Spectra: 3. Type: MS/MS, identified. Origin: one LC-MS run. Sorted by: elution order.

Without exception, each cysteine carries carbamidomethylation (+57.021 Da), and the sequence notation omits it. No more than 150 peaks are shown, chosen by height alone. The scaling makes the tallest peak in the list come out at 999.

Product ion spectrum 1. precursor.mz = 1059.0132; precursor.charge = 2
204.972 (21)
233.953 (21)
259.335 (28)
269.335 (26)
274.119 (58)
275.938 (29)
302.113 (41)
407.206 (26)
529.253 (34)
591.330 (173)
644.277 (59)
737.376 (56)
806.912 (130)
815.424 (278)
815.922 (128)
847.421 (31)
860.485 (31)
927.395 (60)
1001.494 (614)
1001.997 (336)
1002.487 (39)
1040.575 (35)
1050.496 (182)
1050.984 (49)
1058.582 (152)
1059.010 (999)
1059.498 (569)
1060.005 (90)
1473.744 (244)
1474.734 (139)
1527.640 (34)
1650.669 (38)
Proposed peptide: DWADRPGEENKVEAITMR
How sure: good
Error: +5.2 ppm
What each peak is: 1059.01 -> p²⁺, 1001.49 -> y17²⁺, 1002.00 -> y17²⁺ iso1, 815.42 -> y14²⁺, 1473.74 -> y13, 1050.50 -> p-NH3²⁺, 591.33 -> y5, 806.91 -> y14-NH3²⁺, 815.92 -> y14²⁺ iso1, 927.40 -> b8, 644.28 -> b5, 274.12 -> a2, 737.38 -> y13²⁺, 302.11 -> b2, 529.25 -> int. WADR, 407.21 -> y3

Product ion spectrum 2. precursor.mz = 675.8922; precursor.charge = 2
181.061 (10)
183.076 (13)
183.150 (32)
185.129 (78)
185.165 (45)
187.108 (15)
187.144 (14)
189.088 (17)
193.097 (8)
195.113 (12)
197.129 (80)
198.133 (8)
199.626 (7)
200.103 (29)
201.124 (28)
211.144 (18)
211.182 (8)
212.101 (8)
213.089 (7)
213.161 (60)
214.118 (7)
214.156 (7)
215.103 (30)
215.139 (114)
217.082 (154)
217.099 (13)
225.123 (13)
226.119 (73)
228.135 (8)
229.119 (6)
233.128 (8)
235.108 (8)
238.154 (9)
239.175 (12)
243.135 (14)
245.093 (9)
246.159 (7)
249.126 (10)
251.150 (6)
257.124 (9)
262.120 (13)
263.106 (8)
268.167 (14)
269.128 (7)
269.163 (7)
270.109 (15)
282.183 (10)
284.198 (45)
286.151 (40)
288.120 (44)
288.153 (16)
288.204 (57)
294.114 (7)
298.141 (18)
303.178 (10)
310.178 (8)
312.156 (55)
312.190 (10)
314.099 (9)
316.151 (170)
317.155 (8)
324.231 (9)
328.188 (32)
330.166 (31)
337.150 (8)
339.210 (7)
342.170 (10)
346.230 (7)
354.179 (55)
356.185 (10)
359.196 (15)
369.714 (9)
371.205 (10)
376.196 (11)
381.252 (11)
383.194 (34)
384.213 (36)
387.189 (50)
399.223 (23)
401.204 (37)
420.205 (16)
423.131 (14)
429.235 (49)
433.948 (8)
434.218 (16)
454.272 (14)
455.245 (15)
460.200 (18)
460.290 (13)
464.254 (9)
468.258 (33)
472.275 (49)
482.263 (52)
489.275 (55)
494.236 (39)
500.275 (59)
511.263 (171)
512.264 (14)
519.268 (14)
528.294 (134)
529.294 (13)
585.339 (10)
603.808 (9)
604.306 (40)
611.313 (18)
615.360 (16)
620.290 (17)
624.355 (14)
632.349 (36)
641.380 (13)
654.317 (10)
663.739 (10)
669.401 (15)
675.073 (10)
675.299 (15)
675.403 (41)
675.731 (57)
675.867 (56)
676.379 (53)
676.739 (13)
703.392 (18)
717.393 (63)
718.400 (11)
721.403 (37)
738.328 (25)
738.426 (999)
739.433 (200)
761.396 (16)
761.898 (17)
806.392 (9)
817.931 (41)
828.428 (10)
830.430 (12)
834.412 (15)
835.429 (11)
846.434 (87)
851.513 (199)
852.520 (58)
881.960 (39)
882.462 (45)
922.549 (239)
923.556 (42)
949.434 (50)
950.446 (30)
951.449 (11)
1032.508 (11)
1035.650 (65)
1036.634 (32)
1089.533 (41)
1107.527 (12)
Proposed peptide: TDVLALPLPQQR
How sure: firm
Error: +2.3 ppm
What each peak is: 738.43 -> y6, 922.55 -> y8, 739.43 -> y6 iso1, 851.51 -> y7, 511.26 -> y4-NH3, 316.15 -> b3, 217.08 -> b2, 528.29 -> y4, 185.13 -> int. LA, 226.12 -> int. PQ, 1035.65 -> y9, 213.16 -> int. VL, 500.28 -> b5, 852.52 -> y7 iso1, 354.18 -> int. PQQ, 482.26 -> b5-H2O, 429.24 -> b4, 472.28 -> a5, 185.17 -> int. VL-CO, 284.20 -> int. VLA, 923.56 -> y8 iso1, 286.15 -> y2-NH3, 721.40 -> y6-NH3, 328.19 -> int. DVL, 183.15 -> int. LP-CO, 215.10 -> int. DV, 399.22 -> int. DVLA, 211.14 -> int. LP, 298.14 -> b3-H2O, 189.09 -> a2, 288.15 -> a3, 187.11 -> int. DV-CO, 624.36 -> y5-NH3, 512.26 -> y4-NH3 iso1, 641.38 -> y5, 529.29 -> y4 iso1, 303.18 -> y2, 282.18 -> int. ALP, 257.12 -> int. QQ, 369.71 -> y6²⁺, 324.23 -> int. LPL, 317.16 -> b3 iso1
Probably co-isolated: FNGWELDINSR (2+, m/z 675.83): 262.12 -> b2, 376.20 -> y3, 604.31 -> y5, 717.39 -> y6, 846.43 -> y7, 1032.51 -> y8, 1089.53 -> y9

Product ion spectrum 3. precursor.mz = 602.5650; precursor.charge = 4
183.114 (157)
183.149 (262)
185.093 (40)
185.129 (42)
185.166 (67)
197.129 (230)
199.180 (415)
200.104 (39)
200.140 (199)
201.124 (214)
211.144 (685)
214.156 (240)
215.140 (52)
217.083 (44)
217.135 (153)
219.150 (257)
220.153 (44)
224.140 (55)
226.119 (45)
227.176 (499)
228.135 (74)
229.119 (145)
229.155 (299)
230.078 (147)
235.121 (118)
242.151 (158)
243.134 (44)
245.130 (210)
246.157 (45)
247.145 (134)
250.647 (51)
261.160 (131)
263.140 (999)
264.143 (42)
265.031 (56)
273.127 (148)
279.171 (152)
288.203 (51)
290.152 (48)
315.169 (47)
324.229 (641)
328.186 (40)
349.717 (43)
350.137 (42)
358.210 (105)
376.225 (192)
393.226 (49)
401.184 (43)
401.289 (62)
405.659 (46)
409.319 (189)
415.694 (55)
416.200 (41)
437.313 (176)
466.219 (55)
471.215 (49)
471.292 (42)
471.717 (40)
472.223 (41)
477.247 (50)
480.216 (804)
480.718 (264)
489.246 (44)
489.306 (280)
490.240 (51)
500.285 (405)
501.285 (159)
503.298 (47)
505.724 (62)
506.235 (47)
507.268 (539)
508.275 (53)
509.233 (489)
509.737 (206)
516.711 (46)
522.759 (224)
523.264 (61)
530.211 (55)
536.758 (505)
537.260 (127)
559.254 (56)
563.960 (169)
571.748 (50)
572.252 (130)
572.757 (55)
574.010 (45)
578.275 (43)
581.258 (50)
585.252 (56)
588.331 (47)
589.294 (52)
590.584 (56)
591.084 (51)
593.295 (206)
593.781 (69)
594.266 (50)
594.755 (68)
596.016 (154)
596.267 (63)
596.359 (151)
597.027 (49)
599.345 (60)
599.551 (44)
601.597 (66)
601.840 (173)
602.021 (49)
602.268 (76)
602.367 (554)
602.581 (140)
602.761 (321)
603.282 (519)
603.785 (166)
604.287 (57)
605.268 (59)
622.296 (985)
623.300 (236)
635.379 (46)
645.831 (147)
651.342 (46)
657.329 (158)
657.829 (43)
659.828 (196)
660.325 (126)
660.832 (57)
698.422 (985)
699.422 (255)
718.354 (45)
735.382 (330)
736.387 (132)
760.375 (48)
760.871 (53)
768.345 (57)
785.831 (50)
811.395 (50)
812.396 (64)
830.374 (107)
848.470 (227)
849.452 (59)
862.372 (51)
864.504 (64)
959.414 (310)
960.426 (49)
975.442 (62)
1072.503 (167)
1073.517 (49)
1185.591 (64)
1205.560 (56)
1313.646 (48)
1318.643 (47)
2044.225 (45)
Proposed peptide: FVPHELSHEEILQLIDNFAR
How sure: good
Error: -1.0 ppm
What each peak is: 622.30 -> y5, 507.27 -> y4, 735.38 -> y6, 219.15 -> a2, 623.30 -> y5 iso1, 848.47 -> y7, 659.83 -> b11²⁺, 247.15 -> b2, 736.39 -> y6 iso1, 660.33 -> b11²⁺ iso1, 605.27 -> y5-NH3, 660.83 -> b11²⁺ iso2, 1205.56 -> b10, 508.28 -> y4 iso1, 490.24 -> y4-NH3, 393.23 -> y3, 1318.64 -> b11, 718.35 -> y6-NH3, 246.16 -> y2, 220.15 -> a2 iso1

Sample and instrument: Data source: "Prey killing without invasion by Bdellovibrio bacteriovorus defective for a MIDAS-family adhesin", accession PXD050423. Proteomics of empty E. coli prey bdelloplasts left after predation by a Bdellovibrio bacteriovorus mutant lacking the MIDAS adhesin gene bd0875. The aim was to show that predator proteins secreted during failed invasion remain in the dead prey. A single enriched sample was analysed. Sample conditions: organism: Escherichia coli prey with Bdellovibrio bacteriovorus predator; strain: B. bacteriovorus HD100 Δbd0875 on E. coli S17-1; material: empty bdelloplasts enriched by Percoll gradient; genotype: predator deletion of bd0875 (MIDAS adhesin). Proteolysis: trypsin. Setup: Q Exactive, HCD.